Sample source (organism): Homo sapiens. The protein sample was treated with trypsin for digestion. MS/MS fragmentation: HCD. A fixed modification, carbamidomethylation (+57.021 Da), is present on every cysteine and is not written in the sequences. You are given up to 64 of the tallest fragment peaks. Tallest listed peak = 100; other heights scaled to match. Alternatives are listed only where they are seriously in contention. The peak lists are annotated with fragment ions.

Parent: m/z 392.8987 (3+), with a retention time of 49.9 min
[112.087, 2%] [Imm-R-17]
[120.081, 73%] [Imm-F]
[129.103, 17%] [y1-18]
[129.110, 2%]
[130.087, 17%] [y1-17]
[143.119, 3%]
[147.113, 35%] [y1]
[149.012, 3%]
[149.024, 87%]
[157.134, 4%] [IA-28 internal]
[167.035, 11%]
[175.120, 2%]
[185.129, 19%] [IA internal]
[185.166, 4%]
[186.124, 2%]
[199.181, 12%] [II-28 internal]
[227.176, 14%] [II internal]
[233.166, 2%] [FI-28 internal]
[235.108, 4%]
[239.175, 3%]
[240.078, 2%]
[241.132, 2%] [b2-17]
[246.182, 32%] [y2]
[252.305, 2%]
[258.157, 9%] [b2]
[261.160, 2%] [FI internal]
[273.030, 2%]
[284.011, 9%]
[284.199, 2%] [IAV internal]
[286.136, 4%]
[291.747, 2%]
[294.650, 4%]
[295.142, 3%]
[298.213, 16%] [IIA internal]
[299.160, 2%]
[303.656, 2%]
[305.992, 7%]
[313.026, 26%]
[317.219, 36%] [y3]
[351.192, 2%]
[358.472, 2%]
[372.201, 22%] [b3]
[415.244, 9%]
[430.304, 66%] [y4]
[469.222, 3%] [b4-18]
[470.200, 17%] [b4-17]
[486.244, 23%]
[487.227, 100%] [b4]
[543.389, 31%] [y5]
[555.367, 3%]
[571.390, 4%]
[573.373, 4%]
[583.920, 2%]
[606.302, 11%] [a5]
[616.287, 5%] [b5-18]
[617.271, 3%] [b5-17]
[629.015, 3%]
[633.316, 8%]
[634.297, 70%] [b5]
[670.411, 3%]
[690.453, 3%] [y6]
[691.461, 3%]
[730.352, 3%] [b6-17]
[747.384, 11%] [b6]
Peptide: RTNN[+0.9840]FIIAVK, 0.95
Elemental formula: C53H89N15O15
Monoisotopic mass: 1175.6663 Da
Explained intensity: 72%
Cleavages seen: 8 of 9